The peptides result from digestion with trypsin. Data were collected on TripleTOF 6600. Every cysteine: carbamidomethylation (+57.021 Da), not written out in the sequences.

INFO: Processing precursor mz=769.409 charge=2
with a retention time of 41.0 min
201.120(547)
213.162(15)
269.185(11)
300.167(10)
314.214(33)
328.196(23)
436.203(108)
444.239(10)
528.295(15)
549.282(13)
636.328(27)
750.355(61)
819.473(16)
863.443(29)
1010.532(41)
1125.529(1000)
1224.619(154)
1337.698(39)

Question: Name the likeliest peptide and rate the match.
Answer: SIIVDFINSLSSDK, probability 99%

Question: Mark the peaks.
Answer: 201.12 -> b2; 213.16 -> internal IV; 314.21 -> b3; 436.20 -> y4; 528.30 -> b5; 549.28 -> y5; 636.33 -> y6; 750.36 -> y7; 863.44 -> y8; 1010.53 -> y9; 1125.53 -> y10; 1224.62 -> y11; 1337.70 -> y12

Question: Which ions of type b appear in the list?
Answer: b2, b3 and b5.

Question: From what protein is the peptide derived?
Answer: Phosphate-induced protein 1 (COLO4_19746, A0A1R3J3R1), residues 62 to 75.